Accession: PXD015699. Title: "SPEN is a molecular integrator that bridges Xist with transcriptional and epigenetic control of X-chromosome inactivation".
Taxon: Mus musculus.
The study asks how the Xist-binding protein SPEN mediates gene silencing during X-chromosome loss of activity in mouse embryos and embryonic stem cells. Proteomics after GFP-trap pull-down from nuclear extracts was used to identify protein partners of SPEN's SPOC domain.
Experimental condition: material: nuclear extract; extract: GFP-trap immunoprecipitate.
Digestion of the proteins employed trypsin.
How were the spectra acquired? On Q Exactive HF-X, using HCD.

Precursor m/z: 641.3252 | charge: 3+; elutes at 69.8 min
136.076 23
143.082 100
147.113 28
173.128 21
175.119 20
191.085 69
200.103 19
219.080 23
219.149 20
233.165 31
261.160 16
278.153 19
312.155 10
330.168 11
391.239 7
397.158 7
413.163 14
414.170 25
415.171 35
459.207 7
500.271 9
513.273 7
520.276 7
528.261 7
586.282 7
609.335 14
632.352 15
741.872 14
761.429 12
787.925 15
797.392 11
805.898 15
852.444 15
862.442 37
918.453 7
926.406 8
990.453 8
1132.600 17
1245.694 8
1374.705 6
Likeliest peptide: SMESIEIDQKLQEIMK - 99%
PTMs: none
Chemical formula: C81H140N20O29S2
Theoretical neutral mass: 1920.9537 Da
Bond coverage: 10 of 15
From protein: Dual specificity mitogen-activated protein kinase kinase 7 (Map2k7, Q8CE90)
Taxon: Mus musculus
Measured neutral mass: 1920.954 Da
Order not fixed by the main ion series: S1-M2, S4-I5, D8-K10, L11-Q12
Marked peaks:
147.113,y1
191.085,a2
219.080,b2
278.153,y2
312.155,ESI-H2O internal
330.168,ESI internal
391.239,y3
459.207,ESIE internal
520.276,y4
761.429,y6
787.925,y13^2+
852.444,y14^2+
1132.600,y9
1245.694,y10
1374.705,y11